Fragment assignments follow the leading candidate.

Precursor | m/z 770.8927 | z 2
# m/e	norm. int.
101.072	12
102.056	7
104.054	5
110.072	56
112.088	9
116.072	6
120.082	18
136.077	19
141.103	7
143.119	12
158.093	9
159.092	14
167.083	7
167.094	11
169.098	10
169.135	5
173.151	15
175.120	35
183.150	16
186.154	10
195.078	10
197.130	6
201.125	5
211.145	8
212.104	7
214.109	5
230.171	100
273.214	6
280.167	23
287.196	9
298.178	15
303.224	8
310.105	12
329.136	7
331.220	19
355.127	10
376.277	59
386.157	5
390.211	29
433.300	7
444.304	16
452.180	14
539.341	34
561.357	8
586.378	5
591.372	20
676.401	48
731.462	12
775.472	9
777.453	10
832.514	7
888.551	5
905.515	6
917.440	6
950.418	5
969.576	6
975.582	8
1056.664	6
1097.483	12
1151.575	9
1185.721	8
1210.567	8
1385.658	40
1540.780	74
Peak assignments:
175.120 y1
390.211 y3
950.418 y7
1097.483 y8
1210.567 y9
331.220 b1
444.304 b2
591.372 b3
777.453 b4
905.515 b5
1151.575 b7
158.093 y1-17
303.224 a1
1540.780 prec
101.072 imm(Q)
104.054 imm(M)
112.088 imm(R-17)
120.082 imm(F)
159.092 imm(W)
230.171 intact tag
Matches:
1) (+229.16)-TIFWQMDQSR [confident, 99%]
Mods: a TMT 6/10/11-plex tag on the N-terminus; Precursor error: +0.1 ppm; Explained intensity: 41%; Protein: ABC transporter substrate-binding protein (H16_A2642, Q0K8E7); Organism: Cupriavidus necator; Neutral mass: 1539.771 Da; Residues whose order the peaks leave open: M6-D7, Q8-S9

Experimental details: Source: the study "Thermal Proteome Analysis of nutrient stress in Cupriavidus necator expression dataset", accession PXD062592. Biological source: Cupriavidus necator H16. Sample details: strain: H16; material: cells. Peptides were generated by digestion with trypsin. Spectra were acquired on Q Exactive. Note that fragments of known charge are reported as if singly charged.